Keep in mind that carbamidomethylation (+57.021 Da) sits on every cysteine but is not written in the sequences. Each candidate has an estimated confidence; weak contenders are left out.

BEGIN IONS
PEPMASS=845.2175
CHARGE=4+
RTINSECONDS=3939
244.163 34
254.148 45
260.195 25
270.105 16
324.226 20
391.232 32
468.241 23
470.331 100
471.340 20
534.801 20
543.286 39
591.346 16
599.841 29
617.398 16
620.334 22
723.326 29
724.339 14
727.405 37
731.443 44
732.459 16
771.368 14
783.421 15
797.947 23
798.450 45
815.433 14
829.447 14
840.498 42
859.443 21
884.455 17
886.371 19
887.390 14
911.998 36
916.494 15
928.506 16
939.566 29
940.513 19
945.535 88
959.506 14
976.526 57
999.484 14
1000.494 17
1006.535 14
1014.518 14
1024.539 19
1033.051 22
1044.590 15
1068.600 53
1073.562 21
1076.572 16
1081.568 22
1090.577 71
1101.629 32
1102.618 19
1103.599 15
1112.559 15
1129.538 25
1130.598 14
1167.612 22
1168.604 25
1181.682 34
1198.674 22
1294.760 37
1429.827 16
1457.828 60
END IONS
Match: LSRADIALVELLYHVEELDPGVVDNFPLLK
Reliability: 0.99
Mods: none; Molecular formula: C156H249N37O46; Share of listed intensity explained: 66%; Neutral mass: 3376.841 Da; Residues the ladder does not order: L1-D5, I6-A7, V15-E16, L18-D19, V23-D24, P27-L28, L29-K30
Identified fragments: 260.195 y2 | 470.331 y4 | 617.398 y5 | 731.443 y6 | 945.535 y8 | 1044.590 y9 | 1101.629 y10 | 1198.674 y11 | 599.841 y11^2+ | 543.286 b5 | 727.405 b7 | 840.498 b8 | 939.566 b9 | 1068.600 b10 | 534.801 b10^2+ | 1181.682 b11 | 591.346 b11^2+ | 1294.760 b12 | 1457.828 b13 | 797.947 b14^2+ | 911.998 b16^2+ | 976.526 b17^2+ | 1090.577 b19^2+ | 1167.612 b21^2+ | 829.447 y7-17 | 928.506 y8-17 | 1024.539 b18-17^2+ | 1081.568 b19-18^2+ | 1130.598 b20-17^2+ | 1429.827 a13 | 254.148 internal-PGV | 270.105 internal-DPG | 324.226 internal-PLL | 468.241 internal-PGVVD

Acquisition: Recorded for this sample: genotype: wild type. The proteins were cleaved with trypsin. Method used for fragmentation: HCD.